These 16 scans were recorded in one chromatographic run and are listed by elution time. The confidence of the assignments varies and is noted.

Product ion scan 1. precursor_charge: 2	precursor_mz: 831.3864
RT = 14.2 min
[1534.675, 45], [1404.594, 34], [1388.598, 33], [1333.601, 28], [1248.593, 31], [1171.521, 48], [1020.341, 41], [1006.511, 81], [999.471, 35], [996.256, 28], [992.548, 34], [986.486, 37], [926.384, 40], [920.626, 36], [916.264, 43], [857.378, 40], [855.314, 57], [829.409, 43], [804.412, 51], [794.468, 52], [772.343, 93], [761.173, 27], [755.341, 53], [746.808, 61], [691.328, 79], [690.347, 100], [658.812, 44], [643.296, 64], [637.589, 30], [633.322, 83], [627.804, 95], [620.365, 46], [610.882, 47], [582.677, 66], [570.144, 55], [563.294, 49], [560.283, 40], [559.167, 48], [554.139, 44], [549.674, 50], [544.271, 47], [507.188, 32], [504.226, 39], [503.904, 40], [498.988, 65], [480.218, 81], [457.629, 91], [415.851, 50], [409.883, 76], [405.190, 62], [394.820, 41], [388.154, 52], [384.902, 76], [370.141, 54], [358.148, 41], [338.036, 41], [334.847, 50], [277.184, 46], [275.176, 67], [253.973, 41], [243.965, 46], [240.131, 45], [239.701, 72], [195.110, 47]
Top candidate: KEAGEGAEAEGATADGAK
How sure: 0.90
Other contenders: n/a
Bonds covered: 6 of 17
Measured neutral mass: 1660.758 Da
Fragment matches:
240.131 b2-H2O
275.176 y3
544.271 y6-H2O
633.322 y7
643.296 b7
690.347 y8
772.343 b8
1333.601 y15

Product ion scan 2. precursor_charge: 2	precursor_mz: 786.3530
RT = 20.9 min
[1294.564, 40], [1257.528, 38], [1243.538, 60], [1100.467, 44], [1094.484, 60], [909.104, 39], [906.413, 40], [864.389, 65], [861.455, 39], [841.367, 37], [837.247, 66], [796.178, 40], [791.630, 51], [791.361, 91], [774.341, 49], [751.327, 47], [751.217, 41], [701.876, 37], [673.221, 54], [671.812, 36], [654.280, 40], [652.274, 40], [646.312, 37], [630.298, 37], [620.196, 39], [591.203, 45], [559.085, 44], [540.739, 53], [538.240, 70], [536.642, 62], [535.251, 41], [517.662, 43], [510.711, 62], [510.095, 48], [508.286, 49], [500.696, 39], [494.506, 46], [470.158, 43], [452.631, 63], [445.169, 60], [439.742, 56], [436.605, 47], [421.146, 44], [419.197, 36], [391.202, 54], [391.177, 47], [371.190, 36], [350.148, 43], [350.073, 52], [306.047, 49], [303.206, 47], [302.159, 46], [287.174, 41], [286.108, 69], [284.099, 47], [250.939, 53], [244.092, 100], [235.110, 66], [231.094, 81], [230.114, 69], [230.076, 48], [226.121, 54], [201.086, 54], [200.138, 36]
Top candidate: TEVAAGDHPTDAEMK
How sure: 0.90
Other contenders: n/a
Bonds covered: 5 of 14
Measured neutral mass: 1570.691 Da
Fragment matches:
231.094 b2
391.177 b8++
774.341 y7-NH3
791.361 y7
1094.484 b11
1100.467 y10
1294.564 b13

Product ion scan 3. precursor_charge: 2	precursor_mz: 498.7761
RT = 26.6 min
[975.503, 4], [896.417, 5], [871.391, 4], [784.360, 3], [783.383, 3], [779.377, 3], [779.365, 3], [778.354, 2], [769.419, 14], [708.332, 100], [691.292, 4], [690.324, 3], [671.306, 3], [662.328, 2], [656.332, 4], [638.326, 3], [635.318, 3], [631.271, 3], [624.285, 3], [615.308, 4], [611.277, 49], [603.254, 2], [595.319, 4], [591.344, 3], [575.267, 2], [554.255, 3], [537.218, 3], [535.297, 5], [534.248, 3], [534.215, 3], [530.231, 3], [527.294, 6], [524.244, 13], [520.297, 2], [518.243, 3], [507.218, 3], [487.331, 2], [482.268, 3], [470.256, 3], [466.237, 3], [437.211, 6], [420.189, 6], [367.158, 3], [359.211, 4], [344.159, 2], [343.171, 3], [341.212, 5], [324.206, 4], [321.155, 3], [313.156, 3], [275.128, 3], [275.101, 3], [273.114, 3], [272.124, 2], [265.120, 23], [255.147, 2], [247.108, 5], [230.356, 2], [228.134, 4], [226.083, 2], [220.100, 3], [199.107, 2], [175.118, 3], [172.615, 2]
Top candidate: VQLEPTPGR
How sure: 0.90
Other contenders: n/a
Bonds covered: 4 of 8
Measured neutral mass: 995.538 Da
Fragment matches:
175.118 y1
228.134 b2
255.147 y5-H2O++
341.212 b3
470.256 b4
527.294 y5
638.326 y6-H2O
656.332 y6
769.419 y7

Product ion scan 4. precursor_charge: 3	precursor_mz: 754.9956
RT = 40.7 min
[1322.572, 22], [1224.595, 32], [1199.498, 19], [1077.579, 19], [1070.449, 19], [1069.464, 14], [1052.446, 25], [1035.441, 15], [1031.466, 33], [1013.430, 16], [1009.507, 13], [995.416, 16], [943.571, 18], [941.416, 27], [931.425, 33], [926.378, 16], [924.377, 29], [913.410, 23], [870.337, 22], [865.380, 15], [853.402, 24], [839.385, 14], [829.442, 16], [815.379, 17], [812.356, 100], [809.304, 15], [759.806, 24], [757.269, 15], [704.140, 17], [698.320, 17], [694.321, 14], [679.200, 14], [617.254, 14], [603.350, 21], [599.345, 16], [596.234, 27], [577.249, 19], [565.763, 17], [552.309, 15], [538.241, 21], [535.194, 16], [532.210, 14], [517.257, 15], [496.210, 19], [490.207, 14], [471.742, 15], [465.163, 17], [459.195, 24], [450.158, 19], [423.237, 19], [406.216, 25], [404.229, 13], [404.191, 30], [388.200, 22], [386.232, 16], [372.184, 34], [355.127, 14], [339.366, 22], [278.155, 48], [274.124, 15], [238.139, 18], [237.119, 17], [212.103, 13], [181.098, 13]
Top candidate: LGTQPDSGSSTYQENYEQMK
How sure: 0.90
Other contenders: n/a
Bonds covered: 7 of 19
Measured neutral mass: 2261.965 Da
Fragment matches:
278.155 y2
388.200 y3-H2O
406.216 y3
698.320 y5
812.356 y6
924.377 y7-NH3
941.416 y7
1031.466 b11
1052.446 y8-NH3
1069.464 y8
1322.572 b13

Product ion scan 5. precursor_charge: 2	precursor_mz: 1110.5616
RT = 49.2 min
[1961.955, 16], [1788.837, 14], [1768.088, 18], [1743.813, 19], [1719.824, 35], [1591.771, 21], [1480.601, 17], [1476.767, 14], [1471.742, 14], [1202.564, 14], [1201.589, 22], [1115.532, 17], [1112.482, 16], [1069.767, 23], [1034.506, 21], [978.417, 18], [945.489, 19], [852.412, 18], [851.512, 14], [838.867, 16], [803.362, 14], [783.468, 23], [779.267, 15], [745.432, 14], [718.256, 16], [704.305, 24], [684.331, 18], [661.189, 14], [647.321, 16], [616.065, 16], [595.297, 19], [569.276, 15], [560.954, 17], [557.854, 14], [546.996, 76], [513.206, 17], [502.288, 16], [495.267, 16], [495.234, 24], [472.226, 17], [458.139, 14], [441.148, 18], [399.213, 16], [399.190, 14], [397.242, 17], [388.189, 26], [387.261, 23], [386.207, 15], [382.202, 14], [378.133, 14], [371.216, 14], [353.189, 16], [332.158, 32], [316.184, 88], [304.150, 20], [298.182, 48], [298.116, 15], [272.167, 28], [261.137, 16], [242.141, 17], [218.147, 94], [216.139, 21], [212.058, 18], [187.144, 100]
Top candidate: TITVSQDEGVRPSTTMEGLAK
How sure: 0.90
Other contenders: n/a
Bonds covered: 6 of 20
Measured neutral mass: 2219.109 Da
Fragment matches:
187.144 a2
218.147 y2
298.182 b3-H2O
316.184 b3
397.242 b4-H2O
502.288 b5
852.412 b16++
1034.506 y10
1471.742 b14
1788.837 y17-NH3

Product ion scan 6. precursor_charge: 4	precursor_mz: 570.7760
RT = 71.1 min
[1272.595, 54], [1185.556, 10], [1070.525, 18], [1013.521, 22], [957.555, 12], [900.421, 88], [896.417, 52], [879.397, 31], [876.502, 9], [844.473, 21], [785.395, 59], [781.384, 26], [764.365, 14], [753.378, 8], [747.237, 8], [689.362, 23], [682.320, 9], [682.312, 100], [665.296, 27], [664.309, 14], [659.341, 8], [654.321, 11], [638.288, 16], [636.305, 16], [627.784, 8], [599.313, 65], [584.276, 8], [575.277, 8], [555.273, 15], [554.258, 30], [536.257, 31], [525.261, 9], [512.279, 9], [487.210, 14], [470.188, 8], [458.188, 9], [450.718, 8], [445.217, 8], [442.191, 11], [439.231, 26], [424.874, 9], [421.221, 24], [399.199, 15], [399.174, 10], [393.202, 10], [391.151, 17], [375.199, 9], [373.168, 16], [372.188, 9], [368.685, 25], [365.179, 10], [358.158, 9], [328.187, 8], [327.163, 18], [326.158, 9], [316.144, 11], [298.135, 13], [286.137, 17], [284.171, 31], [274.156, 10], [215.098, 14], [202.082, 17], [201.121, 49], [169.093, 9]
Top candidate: KYFDQVDISNGLDWSLDHK
How sure: 0.99
Other contenders: n/a
Bonds covered: 14 of 18
Measured neutral mass: 2279.075 Da
Fragment matches:
202.082 internal SN
274.156 b2-H2O
284.171 y2
286.137 internal GLD
328.187 internal VDI
372.188 internal ISNG
393.202 y6++
399.199 y3
421.221 b3-H2O
439.231 b3
450.718 y7++
458.188 internal DQVD
512.279 y4
536.257 b4-H2O
554.258 b4
584.276 y10-NH3++
599.313 y5
627.784 y11-NH3++
636.305 y11++
654.321 a5
664.309 b5-H2O
665.296 b5-NH3
682.320 b5
764.365 b6-NH3
781.384 b6
785.395 y6
879.397 b7-NH3
896.417 b7
900.421 y7
1013.521 y8
1070.525 y9

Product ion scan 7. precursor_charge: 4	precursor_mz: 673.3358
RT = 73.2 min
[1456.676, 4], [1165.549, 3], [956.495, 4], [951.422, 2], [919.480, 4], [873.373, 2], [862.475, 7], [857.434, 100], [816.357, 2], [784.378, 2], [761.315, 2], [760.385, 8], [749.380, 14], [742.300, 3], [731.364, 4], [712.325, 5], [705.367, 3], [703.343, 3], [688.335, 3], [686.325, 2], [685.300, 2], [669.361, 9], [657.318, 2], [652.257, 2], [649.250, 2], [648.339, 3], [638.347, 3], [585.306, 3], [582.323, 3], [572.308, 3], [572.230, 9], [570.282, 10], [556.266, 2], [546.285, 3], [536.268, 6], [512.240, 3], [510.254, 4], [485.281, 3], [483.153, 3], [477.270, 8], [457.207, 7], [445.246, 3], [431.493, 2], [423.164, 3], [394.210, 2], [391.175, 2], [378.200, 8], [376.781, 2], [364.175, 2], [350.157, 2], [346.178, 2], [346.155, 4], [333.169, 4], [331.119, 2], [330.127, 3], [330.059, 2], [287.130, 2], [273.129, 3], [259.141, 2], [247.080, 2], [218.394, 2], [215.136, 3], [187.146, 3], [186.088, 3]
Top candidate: TIYVSGQIGMDPSSGQLVPGGVAEEAK
How sure: 0.90
Other contenders: n/a
Bonds covered: 10 of 26
Measured neutral mass: 2689.314 Da
Fragment matches:
186.088 internal GQ
187.146 a2
215.136 b2
330.127 internal AEE
378.200 b3
477.270 b4
546.285 b5-H2O
570.282 internal PSSGQL
686.325 y7-NH3
731.364 b7-H2O
749.380 b7
760.385 y8
857.434 y9
862.475 b8
919.480 b9
956.495 y10
1165.549 b11

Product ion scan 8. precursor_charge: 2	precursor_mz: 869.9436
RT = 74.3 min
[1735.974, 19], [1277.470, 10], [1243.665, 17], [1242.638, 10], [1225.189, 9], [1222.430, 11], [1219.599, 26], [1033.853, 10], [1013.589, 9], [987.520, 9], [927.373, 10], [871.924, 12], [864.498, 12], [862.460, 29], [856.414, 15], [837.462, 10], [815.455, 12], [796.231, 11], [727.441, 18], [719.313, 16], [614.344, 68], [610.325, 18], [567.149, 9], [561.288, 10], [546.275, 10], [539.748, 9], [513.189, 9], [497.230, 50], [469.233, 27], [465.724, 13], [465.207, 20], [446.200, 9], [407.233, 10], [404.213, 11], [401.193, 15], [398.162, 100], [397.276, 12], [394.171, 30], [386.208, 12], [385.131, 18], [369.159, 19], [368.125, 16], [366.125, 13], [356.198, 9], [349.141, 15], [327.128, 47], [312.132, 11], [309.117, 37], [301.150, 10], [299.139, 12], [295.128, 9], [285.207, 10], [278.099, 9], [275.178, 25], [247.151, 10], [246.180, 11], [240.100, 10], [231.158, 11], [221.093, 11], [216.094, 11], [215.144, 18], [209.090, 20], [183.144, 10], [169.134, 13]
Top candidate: (-17.03)-QSQAVIEDASLPLEQK
How sure: 0.90
Other contenders: n/a
Bonds covered: 7 of 15
Measured neutral mass: 1737.873 Da
Fragment matches:
299.139 a3
309.117 b3-H2O
327.128 b3
386.208 y3-H2O
398.162 b4
404.213 y3
469.233 a5
497.230 b5
610.325 b6
614.344 y5
727.441 y6
1242.638 y11

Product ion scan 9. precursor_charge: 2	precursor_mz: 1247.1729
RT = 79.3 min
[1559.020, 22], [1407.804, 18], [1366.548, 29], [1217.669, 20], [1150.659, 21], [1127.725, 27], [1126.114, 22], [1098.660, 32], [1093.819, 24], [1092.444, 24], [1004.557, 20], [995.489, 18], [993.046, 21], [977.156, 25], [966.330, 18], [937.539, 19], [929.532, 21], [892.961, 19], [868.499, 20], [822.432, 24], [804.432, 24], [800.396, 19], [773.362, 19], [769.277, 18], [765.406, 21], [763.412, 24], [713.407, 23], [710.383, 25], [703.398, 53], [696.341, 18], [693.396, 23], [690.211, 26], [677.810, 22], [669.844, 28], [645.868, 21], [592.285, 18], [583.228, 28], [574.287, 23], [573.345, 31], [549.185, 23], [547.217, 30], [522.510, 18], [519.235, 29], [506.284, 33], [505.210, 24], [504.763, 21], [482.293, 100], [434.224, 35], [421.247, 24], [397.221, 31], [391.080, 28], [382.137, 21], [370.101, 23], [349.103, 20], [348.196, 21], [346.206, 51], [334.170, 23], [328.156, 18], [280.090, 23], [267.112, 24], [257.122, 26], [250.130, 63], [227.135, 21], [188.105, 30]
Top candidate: LEGPLPASGISPGTLVTVTATGQAAGK
How sure: 0.60
Other contenders: n/a
Measured neutral mass: 2492.331 Da
Fragment matches:
346.206 y4
765.406 b8
804.432 y9
822.432 b9
1004.557 y11
1126.114 y25++

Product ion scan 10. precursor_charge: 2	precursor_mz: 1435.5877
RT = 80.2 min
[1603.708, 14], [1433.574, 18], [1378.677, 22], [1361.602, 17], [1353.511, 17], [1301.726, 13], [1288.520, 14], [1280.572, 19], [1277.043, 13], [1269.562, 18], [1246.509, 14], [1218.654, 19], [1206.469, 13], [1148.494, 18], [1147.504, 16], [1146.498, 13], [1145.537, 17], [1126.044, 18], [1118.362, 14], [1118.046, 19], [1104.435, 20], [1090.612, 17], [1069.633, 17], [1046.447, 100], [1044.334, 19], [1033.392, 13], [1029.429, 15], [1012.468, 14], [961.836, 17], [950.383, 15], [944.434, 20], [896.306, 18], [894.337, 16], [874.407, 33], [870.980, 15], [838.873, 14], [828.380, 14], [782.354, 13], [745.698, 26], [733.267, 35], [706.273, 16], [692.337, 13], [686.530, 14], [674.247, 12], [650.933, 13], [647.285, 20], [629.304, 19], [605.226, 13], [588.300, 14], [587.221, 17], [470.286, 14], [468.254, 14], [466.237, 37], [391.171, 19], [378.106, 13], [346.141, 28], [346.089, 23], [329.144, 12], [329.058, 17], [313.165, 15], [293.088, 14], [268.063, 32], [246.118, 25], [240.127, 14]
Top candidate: (-17.03)-QAYEEEYGSNLEDDVVGDTSGYYQR
How sure: 0.90
Other contenders: n/a
Bonds covered: 8 of 24
Measured neutral mass: 2869.161 Da
Fragment matches:
346.141 b3
466.237 y3
629.304 y4
733.267 b6
874.407 y7
1029.429 y9-NH3
1046.447 y9
1145.537 y10
1603.708 y14

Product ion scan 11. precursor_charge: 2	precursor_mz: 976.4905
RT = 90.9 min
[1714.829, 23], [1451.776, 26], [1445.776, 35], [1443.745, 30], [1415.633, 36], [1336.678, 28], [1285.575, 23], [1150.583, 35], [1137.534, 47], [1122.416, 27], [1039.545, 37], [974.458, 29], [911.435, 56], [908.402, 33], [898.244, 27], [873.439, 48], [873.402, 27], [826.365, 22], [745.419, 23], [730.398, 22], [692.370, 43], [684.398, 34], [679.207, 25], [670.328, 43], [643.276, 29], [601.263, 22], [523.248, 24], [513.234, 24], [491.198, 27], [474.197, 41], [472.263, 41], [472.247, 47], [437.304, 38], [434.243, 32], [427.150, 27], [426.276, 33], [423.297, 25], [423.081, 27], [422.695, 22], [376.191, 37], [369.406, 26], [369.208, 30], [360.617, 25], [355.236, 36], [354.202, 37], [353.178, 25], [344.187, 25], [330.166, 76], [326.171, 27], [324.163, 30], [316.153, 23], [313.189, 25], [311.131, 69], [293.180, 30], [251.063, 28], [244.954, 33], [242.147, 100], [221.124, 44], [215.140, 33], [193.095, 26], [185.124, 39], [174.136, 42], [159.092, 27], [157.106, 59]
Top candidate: AGLLALEFYTPETANWR
How sure: 0.90
Other contenders: n/a
Bonds covered: 5 of 16
Measured neutral mass: 1950.966 Da
Fragment matches:
159.092 immonium W
242.147 b3
355.236 b4
426.276 b5
974.458 y8
1137.534 y9

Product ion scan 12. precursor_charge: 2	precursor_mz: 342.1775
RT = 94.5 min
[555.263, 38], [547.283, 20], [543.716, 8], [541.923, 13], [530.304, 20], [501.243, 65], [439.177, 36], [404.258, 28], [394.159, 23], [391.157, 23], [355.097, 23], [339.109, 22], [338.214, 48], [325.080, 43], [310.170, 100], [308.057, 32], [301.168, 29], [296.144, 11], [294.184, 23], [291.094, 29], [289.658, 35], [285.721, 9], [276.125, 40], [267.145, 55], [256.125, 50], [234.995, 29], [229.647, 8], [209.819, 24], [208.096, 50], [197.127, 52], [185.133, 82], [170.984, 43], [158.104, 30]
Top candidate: SAPSGHK
How sure: 0.60
Other contenders: n/a
Measured neutral mass: 682.340 Da
Fragment matches:
256.125 b3
267.145 y2-NH3
289.658 y6-H2O++

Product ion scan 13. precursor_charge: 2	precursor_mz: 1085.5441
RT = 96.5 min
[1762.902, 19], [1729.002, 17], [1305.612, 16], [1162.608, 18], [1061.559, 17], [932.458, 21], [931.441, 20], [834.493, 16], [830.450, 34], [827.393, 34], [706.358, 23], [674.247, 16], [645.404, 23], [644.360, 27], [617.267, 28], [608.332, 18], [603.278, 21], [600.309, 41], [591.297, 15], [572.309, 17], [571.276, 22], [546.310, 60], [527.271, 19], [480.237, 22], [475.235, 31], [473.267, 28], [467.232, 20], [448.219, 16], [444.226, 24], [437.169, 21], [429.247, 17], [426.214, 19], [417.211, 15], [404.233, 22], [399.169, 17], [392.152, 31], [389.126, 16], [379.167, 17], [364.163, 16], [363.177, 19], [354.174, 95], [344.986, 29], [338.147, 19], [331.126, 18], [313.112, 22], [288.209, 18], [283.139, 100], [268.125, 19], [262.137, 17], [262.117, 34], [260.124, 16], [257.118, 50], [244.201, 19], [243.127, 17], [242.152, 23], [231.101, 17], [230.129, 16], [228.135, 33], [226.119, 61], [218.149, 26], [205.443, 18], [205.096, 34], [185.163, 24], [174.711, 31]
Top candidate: GFGFPQGAFVTETWVSAVAAK
How sure: 0.90
Other contenders: n/a
Bonds covered: 5 of 20
Measured neutral mass: 2169.074 Da
Fragment matches:
205.096 b2
218.149 y2
262.117 b3
617.267 b6-NH3
1061.559 y10
1162.608 y11

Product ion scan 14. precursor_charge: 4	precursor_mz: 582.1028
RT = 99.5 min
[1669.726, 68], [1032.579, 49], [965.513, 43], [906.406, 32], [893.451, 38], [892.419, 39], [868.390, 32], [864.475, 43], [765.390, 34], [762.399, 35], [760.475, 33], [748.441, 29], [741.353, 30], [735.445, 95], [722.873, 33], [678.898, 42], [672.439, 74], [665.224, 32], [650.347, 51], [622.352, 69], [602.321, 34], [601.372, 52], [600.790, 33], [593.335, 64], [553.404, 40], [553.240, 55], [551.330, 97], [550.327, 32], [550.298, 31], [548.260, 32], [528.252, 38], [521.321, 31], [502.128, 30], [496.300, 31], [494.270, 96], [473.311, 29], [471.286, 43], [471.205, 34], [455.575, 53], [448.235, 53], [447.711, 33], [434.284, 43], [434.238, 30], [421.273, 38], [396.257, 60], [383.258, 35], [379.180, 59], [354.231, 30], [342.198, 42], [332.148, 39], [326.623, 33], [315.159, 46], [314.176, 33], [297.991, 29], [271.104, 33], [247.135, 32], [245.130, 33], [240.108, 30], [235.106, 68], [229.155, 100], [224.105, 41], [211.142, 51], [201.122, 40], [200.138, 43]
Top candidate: GKLPPGPIPLPIIGNIFQLNVK
How sure: 0.90
Other contenders: n/a
Bonds covered: 7 of 21
Measured neutral mass: 2324.382 Da
Fragment matches:
229.155 y2-NH3
396.257 b4
473.311 y4
550.327 b6
601.372 y5
748.441 y6
760.475 b8
1032.579 y9

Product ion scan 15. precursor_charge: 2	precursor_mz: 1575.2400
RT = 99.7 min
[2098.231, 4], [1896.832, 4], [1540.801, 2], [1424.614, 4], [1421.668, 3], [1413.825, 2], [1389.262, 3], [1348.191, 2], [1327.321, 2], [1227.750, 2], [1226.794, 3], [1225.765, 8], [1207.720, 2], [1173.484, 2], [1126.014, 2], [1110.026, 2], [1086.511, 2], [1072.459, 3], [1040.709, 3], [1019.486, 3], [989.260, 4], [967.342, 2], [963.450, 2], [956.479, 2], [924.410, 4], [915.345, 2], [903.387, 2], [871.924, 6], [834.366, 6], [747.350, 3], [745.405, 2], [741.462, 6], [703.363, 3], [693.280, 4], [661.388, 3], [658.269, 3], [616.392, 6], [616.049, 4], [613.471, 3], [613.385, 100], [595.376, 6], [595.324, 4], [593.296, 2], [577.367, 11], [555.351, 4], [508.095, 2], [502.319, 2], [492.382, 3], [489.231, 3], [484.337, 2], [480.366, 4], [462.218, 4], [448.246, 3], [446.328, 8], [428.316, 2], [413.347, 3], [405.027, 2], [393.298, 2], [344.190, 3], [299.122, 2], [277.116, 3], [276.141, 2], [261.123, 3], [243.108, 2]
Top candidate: NQAFIEMSTEEAANTMVNYYTSVAPVLR
How sure: 0.60
Other contenders: n/a
Measured neutral mass: 3148.465 Da
Fragment matches:
243.108 b2
555.351 y5
741.462 y7
834.366 b7
903.387 b8-H2O

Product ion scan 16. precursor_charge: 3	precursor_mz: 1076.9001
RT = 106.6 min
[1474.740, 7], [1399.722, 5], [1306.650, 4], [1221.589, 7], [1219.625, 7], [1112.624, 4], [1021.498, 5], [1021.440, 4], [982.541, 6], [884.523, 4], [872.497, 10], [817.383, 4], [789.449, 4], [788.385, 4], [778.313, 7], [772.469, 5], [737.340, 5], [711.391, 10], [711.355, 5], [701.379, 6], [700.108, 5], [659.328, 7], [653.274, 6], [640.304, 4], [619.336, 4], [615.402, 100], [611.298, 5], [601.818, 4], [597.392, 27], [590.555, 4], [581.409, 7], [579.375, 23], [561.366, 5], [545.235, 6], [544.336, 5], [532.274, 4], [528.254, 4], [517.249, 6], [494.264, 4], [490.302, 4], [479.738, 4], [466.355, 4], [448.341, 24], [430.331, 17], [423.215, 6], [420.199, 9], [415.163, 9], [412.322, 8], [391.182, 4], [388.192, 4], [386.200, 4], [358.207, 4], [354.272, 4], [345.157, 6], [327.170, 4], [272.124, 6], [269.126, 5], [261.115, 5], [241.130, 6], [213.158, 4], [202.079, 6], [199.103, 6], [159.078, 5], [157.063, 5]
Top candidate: GSGIAMSGGVSLFGLSALLLPGNFESYLMLVK
How sure: 0.60
Other contenders: n/a
Measured neutral mass: 3227.678 Da
Fragment matches:
202.079 b3
358.207 a5
386.200 b5
490.302 y4
517.249 b6
817.383 b10
982.541 y8
1221.589 b14
1474.740 b17-H2O

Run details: Species: Rattus norvegicus. The sample: strain: Sprague-Dawley; material: liver tissue. The peptides result from digestion with trypsin. The mass spectrometer was impact II.